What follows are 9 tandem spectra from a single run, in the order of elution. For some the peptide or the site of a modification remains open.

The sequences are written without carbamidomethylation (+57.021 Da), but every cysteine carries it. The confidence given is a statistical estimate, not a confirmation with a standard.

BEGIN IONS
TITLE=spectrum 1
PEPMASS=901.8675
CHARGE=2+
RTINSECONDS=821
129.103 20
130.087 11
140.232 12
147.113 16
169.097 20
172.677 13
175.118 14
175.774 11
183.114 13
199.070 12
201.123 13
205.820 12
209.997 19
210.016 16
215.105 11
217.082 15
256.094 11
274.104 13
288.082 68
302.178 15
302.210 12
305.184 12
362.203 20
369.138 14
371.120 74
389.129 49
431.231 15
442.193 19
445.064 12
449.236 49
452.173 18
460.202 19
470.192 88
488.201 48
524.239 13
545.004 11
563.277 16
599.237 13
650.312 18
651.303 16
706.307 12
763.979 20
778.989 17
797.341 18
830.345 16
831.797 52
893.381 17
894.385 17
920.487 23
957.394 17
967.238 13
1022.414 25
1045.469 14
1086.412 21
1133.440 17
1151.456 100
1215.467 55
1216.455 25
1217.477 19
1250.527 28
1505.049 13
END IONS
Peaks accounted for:
147.11  y1+ +K
305.18  y3+ +GT
362.20  y4+ +G
449.24  y5+ +S
563.28  y6+ +N
650.31  y7+ +S
797.34  y8+ +M(ox)
957.39  y9+ +C
1086.41  y10+ +E
1215.47  y11+ +E
215.11  b2+ +VN(deam)
488.20  b5+ +GDT
129.10  y1-H2O+
130.09  y1-NH3+
431.23  y5-H2O+
893.38  y9-CH4SO+
599.24  y11-H2O++
369.14  b4-H2O+
470.19  b5-H2O+
460.20  a5+
256.09  int GDT-H2O
274.10  int GDT
288.08  int N(deam)GD
389.13  int N(deam)GDT
894.39  y9-CH4SO+ isotope
First choice: VN(deam)GDTVEECM(ox)SNSGGTK via the M+1 peak
Chance of being right: 0.90
Lower-ranked matches: -
Calculated mass: 1800.7142 Da
Intensity explained: 47%
Source protein: PA domain-containing protein (PHATRDRAFT_48084, B7G5X7)

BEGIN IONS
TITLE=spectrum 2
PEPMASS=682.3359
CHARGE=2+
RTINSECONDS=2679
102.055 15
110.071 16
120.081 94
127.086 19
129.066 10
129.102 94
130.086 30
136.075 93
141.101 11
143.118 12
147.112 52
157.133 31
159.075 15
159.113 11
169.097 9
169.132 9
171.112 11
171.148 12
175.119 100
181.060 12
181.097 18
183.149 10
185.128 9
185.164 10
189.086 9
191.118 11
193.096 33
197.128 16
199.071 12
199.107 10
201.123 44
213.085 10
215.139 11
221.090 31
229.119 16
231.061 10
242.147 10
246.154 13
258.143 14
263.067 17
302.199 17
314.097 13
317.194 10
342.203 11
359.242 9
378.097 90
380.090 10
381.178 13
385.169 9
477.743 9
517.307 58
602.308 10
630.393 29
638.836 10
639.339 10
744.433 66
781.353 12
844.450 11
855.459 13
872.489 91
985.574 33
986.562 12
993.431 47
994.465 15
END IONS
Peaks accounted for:
175.12  y1+ +R
246.15  y2+ +A
359.24  y3+ +I
517.31  y5+ +GT
630.39  y6+ +L
744.43  y7+ +N
872.49  y8+ +Q
985.57  y9+ +I
231.06  b2+ +DD
378.10  b3+ +M(ox)
855.46  y8-NH3+
314.10  b3-CH4SO+
First choice: DDM(ox)IQNLGTIAR via the M+1 peak
Chance of being right: 0.99
Lower-ranked matches: -
Calculated mass: 1361.6609 Da
Intensity explained: 33%
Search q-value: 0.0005
Source protein: Heat shock protein 90 (PTTT1_LOCUS43166, A0A8J9X8K3)

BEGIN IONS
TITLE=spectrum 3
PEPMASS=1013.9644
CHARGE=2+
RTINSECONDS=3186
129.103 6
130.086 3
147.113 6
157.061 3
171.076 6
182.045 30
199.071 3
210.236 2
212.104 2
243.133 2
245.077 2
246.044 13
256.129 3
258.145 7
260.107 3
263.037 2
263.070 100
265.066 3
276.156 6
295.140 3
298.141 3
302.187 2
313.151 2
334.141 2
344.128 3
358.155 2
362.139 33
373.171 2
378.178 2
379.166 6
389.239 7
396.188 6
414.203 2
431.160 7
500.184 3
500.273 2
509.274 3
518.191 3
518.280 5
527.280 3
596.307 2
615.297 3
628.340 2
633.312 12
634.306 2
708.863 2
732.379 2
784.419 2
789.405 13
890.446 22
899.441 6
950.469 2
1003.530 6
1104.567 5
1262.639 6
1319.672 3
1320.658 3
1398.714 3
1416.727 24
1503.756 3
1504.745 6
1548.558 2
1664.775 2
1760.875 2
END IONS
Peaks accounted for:
147.11  y1+ +K
276.16  y2+ +E
389.24  y3+ +L
518.28  y4+ +E
633.31  y5+ +D
732.38  y6+ +V
789.41  y7+ +G
890.45  y8+ +T
1003.53  y9+ +I
1104.57  y10+ +T
1262.64  y12+ +GT
1319.67  y13+ +G
1416.73  y14+ +P
708.86  y14++
1503.76  y15+ +S
263.07  b2+ +DM(ox)
362.14  b3+ +V
129.10  y1-H2O+
130.09  y1-NH3+
258.15  y2-H2O+
500.27  y4-H2O+
615.30  y5-H2O+
1398.71  y14-H2O+
199.07  b2-CH4SO+
298.14  b3-CH4SO+
344.13  b3-H2O+
334.14  a3+
212.10  int PGG
243.13  int EL
245.08  int DE
260.11  int VC
313.15  int PGGT
373.17  int TGVD
527.28  int PGGTTI
First choice: DM(ox)VCSPGGTTITGVDELEK via the M+2 peak
Chance of being right: 0.99
Lower-ranked matches: -
Calculated mass: 2023.9078 Da
Intensity explained: 69%
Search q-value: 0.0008
Source protein: Pyrroline-5-carboxylate reductase (PTTT1_LOCUS27237, A0A8J9X4B5)

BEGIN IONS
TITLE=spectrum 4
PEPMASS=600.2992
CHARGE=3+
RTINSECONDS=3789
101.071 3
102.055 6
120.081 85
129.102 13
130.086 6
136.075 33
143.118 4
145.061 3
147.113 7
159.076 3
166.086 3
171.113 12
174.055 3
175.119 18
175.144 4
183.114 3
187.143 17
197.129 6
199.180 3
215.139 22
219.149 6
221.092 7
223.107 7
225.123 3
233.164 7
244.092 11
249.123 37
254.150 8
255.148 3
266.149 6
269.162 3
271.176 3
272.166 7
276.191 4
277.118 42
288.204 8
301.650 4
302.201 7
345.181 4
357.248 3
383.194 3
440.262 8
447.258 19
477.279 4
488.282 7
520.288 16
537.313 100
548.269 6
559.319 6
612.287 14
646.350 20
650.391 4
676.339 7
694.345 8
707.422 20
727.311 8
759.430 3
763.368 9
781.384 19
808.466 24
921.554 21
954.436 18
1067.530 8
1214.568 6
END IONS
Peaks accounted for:
175.12  y1+ +R
612.29  y5+
727.31  y6+ +D
954.44  y9+ +GGL
1067.53  y10+ +L
1214.57  y11+ +F
171.11  b2+ +LG
143.12  a2+
244.09  int GAD
101.07  imm. Q
102.06  imm. E
120.08  imm. F
First choice: LGADQVFLGGLDGNHER via the M+1 peak
Chance of being right: 0.75
Lower-ranked matches: -

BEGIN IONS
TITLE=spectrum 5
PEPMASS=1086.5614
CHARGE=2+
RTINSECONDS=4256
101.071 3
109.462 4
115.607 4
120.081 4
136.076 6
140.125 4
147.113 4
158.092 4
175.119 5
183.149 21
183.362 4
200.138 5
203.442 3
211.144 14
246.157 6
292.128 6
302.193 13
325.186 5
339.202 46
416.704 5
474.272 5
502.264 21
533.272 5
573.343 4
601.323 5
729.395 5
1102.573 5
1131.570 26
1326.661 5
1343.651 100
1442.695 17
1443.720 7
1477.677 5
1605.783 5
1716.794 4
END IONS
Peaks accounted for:
175.12  y1+ +R
246.16  y2+ +A
533.27  y5+ +ASE
1131.57  y12+
1343.65  y14+ +PD
1442.70  y15+ +V
1605.78  y16+ +Y
325.19  b4+
729.40  b7+ +IQY
158.09  y1-NH3+
1716.79  y17-NH3+
200.14  a3+
183.15  int IP-CO
211.14  int IP
292.13  int QY
339.20  int PIQ
502.26  int PIQY
101.07  imm. Q
136.08  imm. Y
First choice: GGIPIQYVPDGSGNVAIASEAR via the M+1 peak
Chance of being right: 0.90
Lower-ranked matches: -
Calculated mass: 2170.1018 Da
Intensity explained: 79%
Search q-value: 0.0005
Source protein: Succinyl-CoA:3-ketoacid-coenzyme A transferase (SKT1, B7GB91)

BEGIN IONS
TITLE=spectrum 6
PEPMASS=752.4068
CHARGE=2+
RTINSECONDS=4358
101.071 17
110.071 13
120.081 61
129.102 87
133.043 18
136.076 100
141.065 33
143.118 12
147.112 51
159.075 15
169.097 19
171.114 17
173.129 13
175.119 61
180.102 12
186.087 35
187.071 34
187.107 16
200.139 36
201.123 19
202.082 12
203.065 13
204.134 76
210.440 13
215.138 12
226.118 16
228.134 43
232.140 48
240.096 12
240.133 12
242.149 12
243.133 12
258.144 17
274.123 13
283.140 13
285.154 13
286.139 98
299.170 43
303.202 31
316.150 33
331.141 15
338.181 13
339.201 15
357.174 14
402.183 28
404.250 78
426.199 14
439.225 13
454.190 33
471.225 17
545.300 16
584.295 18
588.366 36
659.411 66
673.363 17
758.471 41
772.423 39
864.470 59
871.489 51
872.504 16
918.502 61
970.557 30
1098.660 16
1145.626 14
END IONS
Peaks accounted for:
147.11  y1+ +K
204.13  y2+ +G
303.20  y3+ +V
404.25  y4+ +T
588.37  y6+ +AL
659.41  y7+ +A
758.47  y8+ +V
918.50  y9+ +C
1145.63  y11+ +NL
187.07  b2+ +AD
286.14  b3+ +V
357.17  b4+ +A
471.23  b5+ +N
584.30  b6+ +L
129.10  y1-H2O+
187.11  y2-NH3+
454.19  b5-NH3+
159.08  a2+
258.14  a3+
242.15  int VAA
285.15  int VAN
299.17  int ANL
331.14  int CVA
133.04  imm. C(cam)
First choice: ADVANLCVAALTVGK via the M+2 peak
Chance of being right: 0.99
Lower-ranked matches: -
Calculated mass: 1500.7970 Da
Intensity explained: 47%
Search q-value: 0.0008
Source protein: NAD(P)-binding domain-containing protein (PHATR_18769, B5Y5M0)

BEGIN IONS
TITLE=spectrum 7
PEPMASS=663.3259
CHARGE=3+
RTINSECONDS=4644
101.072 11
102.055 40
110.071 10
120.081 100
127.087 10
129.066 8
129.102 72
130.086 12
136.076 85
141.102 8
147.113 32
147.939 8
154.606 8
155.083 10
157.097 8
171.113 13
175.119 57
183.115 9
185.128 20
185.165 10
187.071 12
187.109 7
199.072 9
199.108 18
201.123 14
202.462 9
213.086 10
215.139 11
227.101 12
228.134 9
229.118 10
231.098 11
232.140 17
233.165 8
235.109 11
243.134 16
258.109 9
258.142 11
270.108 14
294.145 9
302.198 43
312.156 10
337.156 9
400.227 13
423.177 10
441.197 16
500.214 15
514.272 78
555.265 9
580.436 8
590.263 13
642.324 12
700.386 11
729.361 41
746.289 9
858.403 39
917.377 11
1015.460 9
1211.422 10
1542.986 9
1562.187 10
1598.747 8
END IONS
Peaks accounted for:
175.12  y1+ +R
400.23  y4+ +PGA
514.27  y6+ +GG
642.32  y7+ +Q
729.36  y8+ +S
858.40  y9+ +E
171.11  b2+ +IG
1015.46  b9+
101.07  imm. Q
102.06  imm. E
120.08  imm. F
First choice: IGPEEFQDVLESQGGPGAR via the M+2 peak
Chance of being right: 0.90
Lower-ranked matches: -
Calculated mass: 1984.9490 Da
Intensity explained: 36%
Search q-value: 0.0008
Source protein: Amine oxidase domain-containing protein (PTTT1_LOCUS54454, A0A8J9SYE4)

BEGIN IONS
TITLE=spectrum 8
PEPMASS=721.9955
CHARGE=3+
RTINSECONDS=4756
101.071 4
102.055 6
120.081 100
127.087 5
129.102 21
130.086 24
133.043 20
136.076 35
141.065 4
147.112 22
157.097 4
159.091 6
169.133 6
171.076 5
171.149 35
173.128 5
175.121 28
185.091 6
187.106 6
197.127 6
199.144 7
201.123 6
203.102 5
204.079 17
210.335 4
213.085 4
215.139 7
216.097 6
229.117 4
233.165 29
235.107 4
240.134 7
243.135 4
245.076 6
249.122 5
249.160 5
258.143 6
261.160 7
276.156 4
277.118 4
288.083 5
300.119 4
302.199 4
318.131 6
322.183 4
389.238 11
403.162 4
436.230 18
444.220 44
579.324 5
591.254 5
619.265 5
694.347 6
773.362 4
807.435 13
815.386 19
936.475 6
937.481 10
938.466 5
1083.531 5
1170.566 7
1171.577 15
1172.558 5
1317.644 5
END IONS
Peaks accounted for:
147.11  y1+ +K
579.32  y4+ +EFR
694.35  y5+ +D
807.44  y6+ +I
936.48  y7+ +E
1083.53  y8+ +F
1170.57  y9+ +S
1317.64  y10+ +F
199.14  b2+ +VV
129.10  y1-H2O+
130.09  y1-NH3+
171.15  a2+
288.08  int N(deam)GD
102.06  imm. E
120.08  imm. F
133.04  imm. C(cam)
937.48  y7+ isotope
1171.58  y9+ isotope
First choice: VVCAN(deam)GDEFSFEIDEFRK via the M+1 peak
Chance of being right: 0.90
Lower-ranked matches: -
Calculated mass: 2161.9626 Da
Intensity explained: 44%
Source protein: 3-isopropylmalate dehydratase (PTTT1_LOCUS3400, A0A8J9RZE3)

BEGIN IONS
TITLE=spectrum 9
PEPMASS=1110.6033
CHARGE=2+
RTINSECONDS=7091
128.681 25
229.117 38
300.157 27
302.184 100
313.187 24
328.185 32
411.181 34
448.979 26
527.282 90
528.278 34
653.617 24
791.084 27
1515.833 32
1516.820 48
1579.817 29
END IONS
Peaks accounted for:
1579.82  y14+
229.12  b2+ +DL
328.19  b3+ +V
527.28  b5+ +QA
1515.83  y14-CH4SO+
313.19  int QAI
First choice: DLVQAIPYTAIQM(ox)GLLTVEK via the M+1 peak
Chance of being right: 0.60
Lower-ranked matches: -

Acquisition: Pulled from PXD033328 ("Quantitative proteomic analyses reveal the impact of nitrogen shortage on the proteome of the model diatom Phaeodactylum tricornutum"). Origin (species): Phaeodactylum tricornutum. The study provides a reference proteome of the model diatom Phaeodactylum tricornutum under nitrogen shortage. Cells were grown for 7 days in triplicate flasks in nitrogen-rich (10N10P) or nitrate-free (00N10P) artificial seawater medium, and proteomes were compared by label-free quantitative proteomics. Experimental condition: strain: Pt1 CCMP2561; material: cells; time: 7 days. Protease: trypsin. The mass spectrometer used was Q Exactive HF, with HCD as the fragmentation method.